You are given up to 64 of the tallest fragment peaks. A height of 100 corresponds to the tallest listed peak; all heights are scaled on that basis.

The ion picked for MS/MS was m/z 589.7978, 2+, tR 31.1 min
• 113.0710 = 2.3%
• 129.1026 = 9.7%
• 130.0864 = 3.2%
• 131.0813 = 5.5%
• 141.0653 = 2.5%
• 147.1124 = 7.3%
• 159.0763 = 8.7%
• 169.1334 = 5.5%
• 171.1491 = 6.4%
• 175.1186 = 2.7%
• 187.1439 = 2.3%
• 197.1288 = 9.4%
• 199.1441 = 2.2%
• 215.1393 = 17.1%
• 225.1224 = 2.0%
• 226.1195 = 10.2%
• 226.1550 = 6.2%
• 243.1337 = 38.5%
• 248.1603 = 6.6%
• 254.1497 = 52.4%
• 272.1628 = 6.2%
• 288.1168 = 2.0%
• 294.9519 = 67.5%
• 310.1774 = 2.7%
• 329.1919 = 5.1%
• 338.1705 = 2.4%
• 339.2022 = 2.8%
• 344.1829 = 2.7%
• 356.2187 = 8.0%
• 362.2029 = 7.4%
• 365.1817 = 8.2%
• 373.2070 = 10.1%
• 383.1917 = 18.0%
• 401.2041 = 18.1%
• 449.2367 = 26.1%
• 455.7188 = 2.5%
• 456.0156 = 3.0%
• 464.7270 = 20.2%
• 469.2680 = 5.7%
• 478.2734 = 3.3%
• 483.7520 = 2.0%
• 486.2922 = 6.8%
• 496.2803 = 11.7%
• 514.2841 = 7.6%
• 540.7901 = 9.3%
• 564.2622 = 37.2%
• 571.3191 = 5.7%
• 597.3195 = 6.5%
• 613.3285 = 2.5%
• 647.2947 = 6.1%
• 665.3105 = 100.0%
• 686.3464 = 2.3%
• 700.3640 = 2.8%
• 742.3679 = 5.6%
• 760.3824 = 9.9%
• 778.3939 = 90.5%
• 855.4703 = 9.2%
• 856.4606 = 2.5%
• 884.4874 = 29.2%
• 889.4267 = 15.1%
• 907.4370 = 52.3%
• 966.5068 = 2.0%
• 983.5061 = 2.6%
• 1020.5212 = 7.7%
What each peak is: 665.31 [y6], 778.39 [y7], 254.15 [b3-H2O], 907.44 [y8], 243.13 [internal LE], 564.26 [y5], 449.24 [y4], 401.20 [b4], 383.19 [b4-H2O], 215.14 [internal TL], 889.43 [y8-H2O], 496.28 [b5-H2O], 373.21 [a4], 760.38 [y7-H2O], 129.10 [y1-H2O], 197.13 [internal TL-H2O], 159.08 [b2], 356.22 [internal LEL], 1020.52 [y9], 514.28 [b5], 362.20 [y3], 147.11 [y1], 486.29 [a5], 248.16 [y2], 597.32 [b6-H2O], 272.16 [b3], 647.29 [y6-H2O], 131.08 [a2], 130.09 [y1-NH3], 344.18 [internal TLE], 141.07 [b2-H2O], 187.14 [internal TL-CO], 225.12 [internal LE-H2O]
Possible peptides:
  GTLELTDSNTK, probability 0.99
Modified residues: none
Chemical formula: C48H83N13O21
Precursor mass error: -1.4 ppm
Matched intensity: 72%
Source protein: Protein 4.2 (EPB42, P16452)
Species: Homo sapiens
Measured neutral mass: 1177.581 Da

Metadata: The sample comes from Homo sapiens. Fragmentation: HCD.